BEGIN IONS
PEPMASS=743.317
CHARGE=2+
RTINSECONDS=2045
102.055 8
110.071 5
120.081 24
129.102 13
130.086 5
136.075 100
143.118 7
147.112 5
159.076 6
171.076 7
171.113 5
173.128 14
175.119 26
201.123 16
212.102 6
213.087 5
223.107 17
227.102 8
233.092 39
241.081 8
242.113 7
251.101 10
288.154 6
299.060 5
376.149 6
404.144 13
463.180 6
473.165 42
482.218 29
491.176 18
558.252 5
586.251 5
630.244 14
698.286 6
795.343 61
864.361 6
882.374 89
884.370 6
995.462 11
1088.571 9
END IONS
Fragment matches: y1 +R at 175.119, y3 +FC(cam) at 482.218, y5 +TD at 698.286, y6 +P at 795.343, y7 +S at 882.374, y8 +I at 995.462, b2 +(pyro)-QE at 241.081, b3 +Y at 404.144, b4 +S at 491.176, y7-H2O at 864.361, b4-H2O at 473.165, b5-H2O at 586.251, a2 at 213.087, a3 at 376.149, a4 at 463.180, internal-SI-CO at 173.128, internal-SI at 201.123, internal-YS-CO at 223.107, internal-YS-H2O at 233.092, internal-YS at 251.101, internal-SIS at 288.154, E immonium at 102.055, F immonium at 120.081, Y immonium at 136.075
Call: (pyro)-QEYSISPTDFC(cam)R, probability 99%
Elemental formula: C64H92N16O23S | Theoretical neutral mass: 1484.6242 Da | Backbone bonds with an ion: 8 of 11 | Precursor neutral mass: 1484.619 Da

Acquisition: The sample is from Homo sapiens. Recorded for this sample: run type: fraction series; material: post-mortem brain tissue; clinical group: dementia; fraction: ERLIC fraction 12. For digestion, trypsin was used. Fragmentation: HCD.